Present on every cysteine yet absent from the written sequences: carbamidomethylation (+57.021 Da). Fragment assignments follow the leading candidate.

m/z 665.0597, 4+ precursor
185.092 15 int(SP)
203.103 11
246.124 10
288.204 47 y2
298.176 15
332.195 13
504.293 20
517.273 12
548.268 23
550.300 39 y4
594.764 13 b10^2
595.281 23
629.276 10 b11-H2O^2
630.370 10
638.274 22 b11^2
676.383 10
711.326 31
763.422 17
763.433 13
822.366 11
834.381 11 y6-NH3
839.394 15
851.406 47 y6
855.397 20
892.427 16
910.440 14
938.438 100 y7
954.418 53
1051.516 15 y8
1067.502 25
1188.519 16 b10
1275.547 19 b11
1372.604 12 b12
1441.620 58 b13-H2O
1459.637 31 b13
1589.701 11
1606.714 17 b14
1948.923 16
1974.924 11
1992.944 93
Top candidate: KIEYHADDTDSPSFLSWDFS[Formyl]LR
Confidence: weak, 40%

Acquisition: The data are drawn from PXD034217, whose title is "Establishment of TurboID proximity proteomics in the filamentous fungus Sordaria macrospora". The sample originates from Sordaria macrospora. Experimental condition: material: mycelium; medium: Sordaria Westergaard's medium with 50 nM biotin and 40 mg/L arginine; time: 4 days growth; treatment: biotin boost 10 µM, 30 min; extract: biotin affinity purification (Strep-Tactin). The proteins underwent trypsin digestion. Instrument used: Q Exactive HF. Fragments with a clear isotope pattern were recalculated as singly charged ions.